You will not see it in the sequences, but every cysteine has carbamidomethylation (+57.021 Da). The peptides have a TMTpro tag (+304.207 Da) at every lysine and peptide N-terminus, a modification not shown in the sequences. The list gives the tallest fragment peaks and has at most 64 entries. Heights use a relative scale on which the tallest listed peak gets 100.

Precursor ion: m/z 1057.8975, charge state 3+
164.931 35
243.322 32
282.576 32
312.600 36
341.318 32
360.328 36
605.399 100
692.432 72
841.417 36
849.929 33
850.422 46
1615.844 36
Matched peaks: 605.399: y_3 +PGK; 692.432: y_4 +S; 849.929: b_13^2; 841.417: b_13-NH3^2
Candidate sequences:
#1 REHANIDAQSGSQAPNPSTTISPGK (0.60)

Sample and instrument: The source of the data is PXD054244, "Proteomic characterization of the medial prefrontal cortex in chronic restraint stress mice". The sample under study is from Mus musculus. Recorded for this sample: material: medial prefrontal cortex. The peptides come from proteins digested with trypsin. The spectra were recorded on Orbitrap Fusion Lumos.